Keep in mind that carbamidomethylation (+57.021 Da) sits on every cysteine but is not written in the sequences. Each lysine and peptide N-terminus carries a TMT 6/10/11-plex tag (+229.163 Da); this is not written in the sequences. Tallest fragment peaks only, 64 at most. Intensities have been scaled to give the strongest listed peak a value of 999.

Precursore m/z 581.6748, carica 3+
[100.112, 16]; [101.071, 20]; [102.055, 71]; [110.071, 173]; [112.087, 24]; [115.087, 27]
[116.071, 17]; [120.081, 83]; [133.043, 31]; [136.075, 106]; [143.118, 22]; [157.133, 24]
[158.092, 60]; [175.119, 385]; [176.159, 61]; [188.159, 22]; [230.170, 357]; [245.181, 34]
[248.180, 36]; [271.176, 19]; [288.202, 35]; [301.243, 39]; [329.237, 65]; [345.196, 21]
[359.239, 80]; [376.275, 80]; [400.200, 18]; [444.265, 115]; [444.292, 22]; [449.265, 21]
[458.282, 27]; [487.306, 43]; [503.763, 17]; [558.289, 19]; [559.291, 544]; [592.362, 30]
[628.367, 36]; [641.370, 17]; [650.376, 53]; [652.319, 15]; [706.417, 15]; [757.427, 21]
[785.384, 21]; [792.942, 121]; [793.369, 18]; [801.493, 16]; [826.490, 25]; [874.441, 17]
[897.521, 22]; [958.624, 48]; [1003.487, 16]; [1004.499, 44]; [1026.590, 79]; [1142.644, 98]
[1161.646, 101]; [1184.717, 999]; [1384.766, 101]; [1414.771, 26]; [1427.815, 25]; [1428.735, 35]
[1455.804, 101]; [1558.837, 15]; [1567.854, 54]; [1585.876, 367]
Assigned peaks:
175.119 y_1
288.202 y_2
359.239 y_3
958.624 y_6
1184.717 y_8
650.376 y_9^2
1414.771 y_10
329.237 b_1
444.265 b_2
559.291 b_3
785.384 b_5
1142.644 b_6
628.367 b_7^2
1384.766 b_8
1455.804 b_9
158.092 y_1-17
271.176 y_2-17
641.370 y_9-18^2
301.243 a_1
1427.815 a_9
487.306 internal-EK
826.490 internal-PEKLE
897.521 internal-PEKLEA
102.055 Imm-E
112.087 Imm-R-17
230.170 tag ion
Top hit: VDDPEKLEAIR [0.99]
Mods: only the fixed ones; Elemental formula: C71[13C]8H133N17[15N]2O24; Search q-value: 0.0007; Protein: T-complex protein 1 subunit alpha (NEMVEDRAFT_v1g109595, A7S924); Position in protein: 204-214; Species: Nematostella vectensis; Neutral mass: 1742.003 Da; Specificity: one end was not made by the enzyme; Residues the ladder does not order: P4-E5

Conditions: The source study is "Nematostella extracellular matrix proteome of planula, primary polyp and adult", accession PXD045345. This one is from Nematostella vectensis. Experimental condition: material: decellularized mesoglea (extracellular matrix). The protein sample was treated with trypsin for digestion. Spectra were acquired on Q Exactive.